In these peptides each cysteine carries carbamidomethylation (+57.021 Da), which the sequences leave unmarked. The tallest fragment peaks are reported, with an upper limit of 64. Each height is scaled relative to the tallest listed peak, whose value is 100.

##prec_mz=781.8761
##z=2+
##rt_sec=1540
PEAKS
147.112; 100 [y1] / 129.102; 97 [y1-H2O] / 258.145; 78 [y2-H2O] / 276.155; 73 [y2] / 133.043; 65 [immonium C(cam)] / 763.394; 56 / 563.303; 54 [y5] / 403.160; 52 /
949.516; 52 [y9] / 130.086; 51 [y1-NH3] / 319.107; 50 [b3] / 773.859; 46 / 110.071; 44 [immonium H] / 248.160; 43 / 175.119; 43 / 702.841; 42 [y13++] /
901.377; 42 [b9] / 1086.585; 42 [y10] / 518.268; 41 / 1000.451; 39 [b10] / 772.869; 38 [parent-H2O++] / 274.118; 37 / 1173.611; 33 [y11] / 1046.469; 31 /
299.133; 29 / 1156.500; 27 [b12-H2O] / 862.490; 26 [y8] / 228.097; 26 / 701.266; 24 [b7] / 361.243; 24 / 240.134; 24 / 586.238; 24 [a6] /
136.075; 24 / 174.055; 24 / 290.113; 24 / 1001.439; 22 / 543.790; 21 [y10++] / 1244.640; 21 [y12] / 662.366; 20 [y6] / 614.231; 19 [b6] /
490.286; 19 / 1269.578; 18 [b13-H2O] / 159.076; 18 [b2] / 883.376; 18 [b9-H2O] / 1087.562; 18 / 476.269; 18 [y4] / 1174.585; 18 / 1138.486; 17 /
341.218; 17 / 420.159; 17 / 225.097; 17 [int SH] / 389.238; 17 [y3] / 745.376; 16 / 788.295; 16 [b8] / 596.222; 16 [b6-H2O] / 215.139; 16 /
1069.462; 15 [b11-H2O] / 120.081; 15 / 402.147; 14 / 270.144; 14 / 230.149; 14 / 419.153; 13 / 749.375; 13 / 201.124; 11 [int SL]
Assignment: SACASHSSLVSSIEK (confidence 99%)
Elemental formula: C63H107N19O25S
Theoretical neutral mass: 1561.7406 Da
Precursor error: -1.9 ppm
Neutral mass: 1561.738 Da
Residues whose order the peaks leave open: S1-A2

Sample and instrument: The material is from Homo sapiens. The sample: run type: fraction series; strain: MHCC97H; material: cells; health: hepatocellular carcinoma; method: Q Exactive, data-dependent LC-MS/MS. Fragmentation mode: HCD.